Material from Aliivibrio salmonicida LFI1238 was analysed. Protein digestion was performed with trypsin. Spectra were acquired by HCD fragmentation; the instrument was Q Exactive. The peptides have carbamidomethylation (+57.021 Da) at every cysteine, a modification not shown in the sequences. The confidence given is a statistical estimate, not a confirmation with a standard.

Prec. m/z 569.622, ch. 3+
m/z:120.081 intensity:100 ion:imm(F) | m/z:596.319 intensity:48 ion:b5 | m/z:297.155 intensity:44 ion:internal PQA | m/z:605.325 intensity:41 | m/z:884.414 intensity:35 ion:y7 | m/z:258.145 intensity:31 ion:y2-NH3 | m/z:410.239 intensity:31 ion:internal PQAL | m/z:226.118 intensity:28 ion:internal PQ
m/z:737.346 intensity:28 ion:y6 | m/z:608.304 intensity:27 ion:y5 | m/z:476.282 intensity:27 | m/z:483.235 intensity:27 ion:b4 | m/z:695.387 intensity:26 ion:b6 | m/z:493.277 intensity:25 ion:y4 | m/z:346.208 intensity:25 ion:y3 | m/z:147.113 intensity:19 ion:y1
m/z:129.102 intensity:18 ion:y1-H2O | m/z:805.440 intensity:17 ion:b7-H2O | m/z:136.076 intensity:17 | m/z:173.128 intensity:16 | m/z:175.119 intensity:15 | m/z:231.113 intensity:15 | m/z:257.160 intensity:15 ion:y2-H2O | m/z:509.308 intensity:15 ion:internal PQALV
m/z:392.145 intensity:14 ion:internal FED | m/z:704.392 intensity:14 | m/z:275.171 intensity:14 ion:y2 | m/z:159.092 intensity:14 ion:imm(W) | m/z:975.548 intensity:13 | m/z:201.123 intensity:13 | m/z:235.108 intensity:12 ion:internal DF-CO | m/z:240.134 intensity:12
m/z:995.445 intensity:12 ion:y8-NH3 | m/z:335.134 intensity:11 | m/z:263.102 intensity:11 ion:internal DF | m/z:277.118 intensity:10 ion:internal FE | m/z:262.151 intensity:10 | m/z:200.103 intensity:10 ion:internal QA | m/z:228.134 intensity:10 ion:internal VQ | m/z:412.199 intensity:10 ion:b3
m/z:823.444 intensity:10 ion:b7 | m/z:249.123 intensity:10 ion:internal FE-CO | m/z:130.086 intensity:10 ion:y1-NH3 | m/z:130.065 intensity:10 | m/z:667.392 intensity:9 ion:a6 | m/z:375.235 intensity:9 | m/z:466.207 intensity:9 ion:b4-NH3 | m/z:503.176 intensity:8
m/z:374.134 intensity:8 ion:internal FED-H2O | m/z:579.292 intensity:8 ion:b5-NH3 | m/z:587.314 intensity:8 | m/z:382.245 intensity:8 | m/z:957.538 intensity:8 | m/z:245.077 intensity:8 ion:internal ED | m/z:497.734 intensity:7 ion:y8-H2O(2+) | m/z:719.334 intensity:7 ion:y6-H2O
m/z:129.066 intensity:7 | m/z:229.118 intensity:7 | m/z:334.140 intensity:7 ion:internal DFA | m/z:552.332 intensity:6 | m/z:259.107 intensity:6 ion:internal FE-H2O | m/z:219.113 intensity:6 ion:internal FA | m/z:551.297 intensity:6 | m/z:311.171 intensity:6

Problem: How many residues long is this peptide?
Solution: 14 residues in total.

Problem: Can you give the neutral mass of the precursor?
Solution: The value is 1705.844 Da, the product of (m/z − 1.00728) and 3.

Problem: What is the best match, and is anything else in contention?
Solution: WPQALVQFEDFAQK
Match probability: 0.99
Close rivals: none
Probably co-isolated: GDIGNYLGLTVETISR, 3+, precursor 569.97. Ions: 175.119 y1; 262.151 y2; 375.235 y3; 476.282 y4; 605.325 y5; 704.392 y6; 975.548 y9